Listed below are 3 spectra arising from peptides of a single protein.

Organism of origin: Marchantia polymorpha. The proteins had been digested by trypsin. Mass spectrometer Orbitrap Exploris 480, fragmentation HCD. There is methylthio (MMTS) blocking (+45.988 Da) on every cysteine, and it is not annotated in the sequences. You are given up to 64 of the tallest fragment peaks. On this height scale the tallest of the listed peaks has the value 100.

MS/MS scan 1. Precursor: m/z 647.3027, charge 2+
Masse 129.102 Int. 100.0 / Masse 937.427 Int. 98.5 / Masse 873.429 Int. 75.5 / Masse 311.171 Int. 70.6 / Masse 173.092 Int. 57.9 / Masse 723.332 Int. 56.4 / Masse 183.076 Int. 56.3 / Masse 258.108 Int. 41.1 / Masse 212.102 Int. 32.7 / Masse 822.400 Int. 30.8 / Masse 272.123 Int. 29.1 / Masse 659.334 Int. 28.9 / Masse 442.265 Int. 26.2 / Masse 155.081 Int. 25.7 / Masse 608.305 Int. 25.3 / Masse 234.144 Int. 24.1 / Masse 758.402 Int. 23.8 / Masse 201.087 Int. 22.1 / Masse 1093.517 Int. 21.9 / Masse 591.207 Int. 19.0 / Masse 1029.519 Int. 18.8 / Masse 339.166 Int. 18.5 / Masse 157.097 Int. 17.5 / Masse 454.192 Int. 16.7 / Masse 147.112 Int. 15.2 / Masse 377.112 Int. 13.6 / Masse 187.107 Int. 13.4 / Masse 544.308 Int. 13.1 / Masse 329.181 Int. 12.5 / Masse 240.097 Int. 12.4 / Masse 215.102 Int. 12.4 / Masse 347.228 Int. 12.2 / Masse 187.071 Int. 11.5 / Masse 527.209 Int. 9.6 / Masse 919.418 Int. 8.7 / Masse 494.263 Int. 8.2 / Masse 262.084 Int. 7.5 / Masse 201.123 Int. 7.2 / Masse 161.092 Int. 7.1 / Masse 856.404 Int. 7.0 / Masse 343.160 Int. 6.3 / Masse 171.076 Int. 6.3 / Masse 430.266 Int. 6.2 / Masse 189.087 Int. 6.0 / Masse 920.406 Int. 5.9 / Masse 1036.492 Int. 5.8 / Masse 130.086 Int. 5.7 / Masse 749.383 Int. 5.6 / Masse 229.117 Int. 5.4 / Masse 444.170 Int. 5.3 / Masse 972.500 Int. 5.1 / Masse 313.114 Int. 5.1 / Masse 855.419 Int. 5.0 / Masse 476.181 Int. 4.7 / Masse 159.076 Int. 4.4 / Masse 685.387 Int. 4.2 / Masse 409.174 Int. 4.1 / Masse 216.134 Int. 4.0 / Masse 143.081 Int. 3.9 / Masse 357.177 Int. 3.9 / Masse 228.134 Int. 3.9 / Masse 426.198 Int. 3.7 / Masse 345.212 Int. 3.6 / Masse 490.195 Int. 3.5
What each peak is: 147.112 (y1); 234.144 (y2); 347.228 (y3); 494.263 (y4); 608.305 (y5); 723.332 (y6); 822.400 (y7); 937.427 (y8); 1036.492 (y9); 1093.517 (y10); 201.087 (b2); 258.108 (b3); 357.177 (b4); 129.102 (y1-H2O); 130.086 (y1-NH3); 216.134 (y2-H2O); 430.266 (y4-CH4SO); 544.308 (y5-CH4SO); 659.334 (y6-CH4SO); 758.402 (y7-CH4SO); 873.429 (y8-CH4SO); 919.418 (y8-H2O); 920.406 (y8-NH3); 972.500 (y9-CH4SO); 1029.519 (y10-CH4SO); 183.076 (b2-H2O); 240.097 (b3-H2O); 339.166 (b4-H2O); 454.192 (b5-H2O); 173.092 (a2); 329.181 (a4); 157.097 (int. GV); 187.107 (int. VD-CO); 201.123 (int. IS); 215.102 (int. VD); 228.134 (int. AGV); 262.084 (int. NM[Oxidation]); 272.123 (int. GVD); 343.160 (int. AGVD); 377.112 (int. DNM[Oxidation]); 444.170 (int. DVDN); 476.181 (int. VDNM[Oxidation]); 490.195 (int. DNM[Oxidation]I)
First choice: EAGVDVDNM[Oxidation]ISK
Probability correct: 99%

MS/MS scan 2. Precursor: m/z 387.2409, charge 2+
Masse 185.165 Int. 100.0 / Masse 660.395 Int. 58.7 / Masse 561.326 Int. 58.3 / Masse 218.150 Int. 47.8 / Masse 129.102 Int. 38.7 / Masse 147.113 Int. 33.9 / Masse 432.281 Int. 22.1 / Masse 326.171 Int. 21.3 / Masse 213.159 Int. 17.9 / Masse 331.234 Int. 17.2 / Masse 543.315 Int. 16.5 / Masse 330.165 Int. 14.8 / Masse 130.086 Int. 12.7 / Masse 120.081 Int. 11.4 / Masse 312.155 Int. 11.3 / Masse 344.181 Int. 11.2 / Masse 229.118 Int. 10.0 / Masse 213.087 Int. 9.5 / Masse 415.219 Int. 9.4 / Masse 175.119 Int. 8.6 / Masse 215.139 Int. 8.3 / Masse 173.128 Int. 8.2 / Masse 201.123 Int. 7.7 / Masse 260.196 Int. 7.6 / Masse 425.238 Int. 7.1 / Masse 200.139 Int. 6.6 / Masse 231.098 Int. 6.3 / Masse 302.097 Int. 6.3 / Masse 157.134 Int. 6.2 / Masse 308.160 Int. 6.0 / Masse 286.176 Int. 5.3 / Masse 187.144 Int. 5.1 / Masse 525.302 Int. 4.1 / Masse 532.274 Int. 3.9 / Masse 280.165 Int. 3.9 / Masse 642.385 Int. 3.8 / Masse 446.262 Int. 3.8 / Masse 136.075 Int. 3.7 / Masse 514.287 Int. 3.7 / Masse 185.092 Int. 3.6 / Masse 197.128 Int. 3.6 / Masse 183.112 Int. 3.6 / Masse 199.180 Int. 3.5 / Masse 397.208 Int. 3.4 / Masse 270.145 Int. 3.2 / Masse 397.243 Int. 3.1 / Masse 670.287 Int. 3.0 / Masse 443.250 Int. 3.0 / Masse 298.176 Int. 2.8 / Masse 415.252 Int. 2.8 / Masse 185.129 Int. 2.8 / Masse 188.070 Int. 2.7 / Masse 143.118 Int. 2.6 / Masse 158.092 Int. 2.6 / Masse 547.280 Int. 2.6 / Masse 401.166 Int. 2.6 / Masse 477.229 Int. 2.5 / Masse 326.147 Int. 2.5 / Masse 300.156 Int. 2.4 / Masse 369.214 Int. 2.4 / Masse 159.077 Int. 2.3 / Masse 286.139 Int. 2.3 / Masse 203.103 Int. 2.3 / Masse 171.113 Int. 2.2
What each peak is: 147.113 (y1); 218.150 (y2); 331.234 (y3); 432.281 (y4); 561.326 (y5); 660.395 (y6); 213.159 (b2); 443.250 (b4); 129.102 (y1-H2O); 130.086 (y1-NH3); 200.139 (y2-H2O); 201.123 (y2-NH3); 415.252 (y4-NH3); 543.315 (y5-H2O); 642.385 (y6-H2O); 425.238 (b4-H2O); 185.165 (a2); 157.134 (int. LA-CO); 185.129 (int. LA); 187.144 (int. TL-CO); 197.128 (int. TL-H2O); 203.103 (int. ET-CO); 213.087 (int. ET-H2O); 215.139 (int. TL); 229.118 (int. VE); 231.098 (int. ET); 286.176 (int. TLA); 312.155 (int. VET-H2O); 326.171 (int. ETL-H2O); 330.165 (int. VET); 344.181 (int. ETL); 415.219 (int. ETLA)
First choice: IVETLAK
Probability correct: 99%

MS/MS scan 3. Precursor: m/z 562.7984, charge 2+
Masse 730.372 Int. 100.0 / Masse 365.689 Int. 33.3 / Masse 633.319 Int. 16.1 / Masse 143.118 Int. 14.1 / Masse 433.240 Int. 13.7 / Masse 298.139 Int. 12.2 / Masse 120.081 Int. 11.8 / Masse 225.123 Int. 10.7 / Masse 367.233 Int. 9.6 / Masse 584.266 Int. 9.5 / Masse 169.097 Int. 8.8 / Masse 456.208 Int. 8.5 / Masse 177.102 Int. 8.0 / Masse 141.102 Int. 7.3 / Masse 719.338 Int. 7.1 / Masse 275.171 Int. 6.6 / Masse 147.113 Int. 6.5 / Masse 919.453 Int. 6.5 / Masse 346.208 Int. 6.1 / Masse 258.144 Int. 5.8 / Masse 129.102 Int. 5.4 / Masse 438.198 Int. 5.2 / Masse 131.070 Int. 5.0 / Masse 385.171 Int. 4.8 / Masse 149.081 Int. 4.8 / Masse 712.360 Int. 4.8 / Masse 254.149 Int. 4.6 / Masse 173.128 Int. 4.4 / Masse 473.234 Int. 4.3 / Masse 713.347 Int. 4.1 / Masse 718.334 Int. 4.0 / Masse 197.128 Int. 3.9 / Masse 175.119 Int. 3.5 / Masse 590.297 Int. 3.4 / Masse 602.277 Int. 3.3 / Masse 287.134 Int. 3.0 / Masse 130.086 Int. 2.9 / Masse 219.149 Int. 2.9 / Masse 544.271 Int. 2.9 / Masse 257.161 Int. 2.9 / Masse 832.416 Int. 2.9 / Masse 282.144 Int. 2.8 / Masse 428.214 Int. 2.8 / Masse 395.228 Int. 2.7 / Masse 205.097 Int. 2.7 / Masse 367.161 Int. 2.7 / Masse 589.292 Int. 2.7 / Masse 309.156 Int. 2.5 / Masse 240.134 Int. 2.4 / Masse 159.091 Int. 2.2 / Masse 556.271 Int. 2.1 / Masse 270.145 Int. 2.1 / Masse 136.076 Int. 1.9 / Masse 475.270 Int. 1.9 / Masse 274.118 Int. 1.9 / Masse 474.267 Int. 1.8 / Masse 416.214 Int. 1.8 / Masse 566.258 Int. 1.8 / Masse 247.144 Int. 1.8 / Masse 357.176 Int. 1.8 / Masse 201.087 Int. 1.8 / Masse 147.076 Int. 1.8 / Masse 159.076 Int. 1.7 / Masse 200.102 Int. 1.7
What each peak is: 147.113 (y1); 275.171 (y2); 346.208 (y3); 433.240 (y4); 633.319 (y6); 730.372 (y7); 365.689 (y7++); 225.123 (b2); 282.144 (b3); 395.228 (b4); 129.102 (y1-H2O); 130.086 (y1-NH3); 257.161 (y2-H2O); 258.144 (y2-NH3); 416.214 (y4-NH3); 544.271 (y5-H2O); 712.360 (y7-H2O); 713.347 (y7-NH3); 357.176 (y7-NH3++); 474.267 (b5-H2O); 832.416 (b9-H2O); 197.128 (a2); 254.149 (a3); 367.233 (a4); 141.102 (int. PA-CO); 159.076 (int. SA); 169.097 (int. PA); 200.102 (int. AQ); 201.087 (int. AE); 287.134 (int. SAQ); 298.139 (int. PAE); 385.171 (int. PAES); 456.208 (int. PAESA); 584.266 (int. PAESAQ)
First choice: [Gln->pyro-Glu]-QLGLPAESAQK
Probability correct: 99%

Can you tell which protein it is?
Uncharacterized protein (AXG93_1712s1150, A0A176VYW6).

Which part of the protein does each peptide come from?
QLGLPAESAQK (813-823), EAGVDVDNMISK (856-867), IVETLAK (912-918).

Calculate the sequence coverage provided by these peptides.
3% coverage, from 30 of 1023 residues.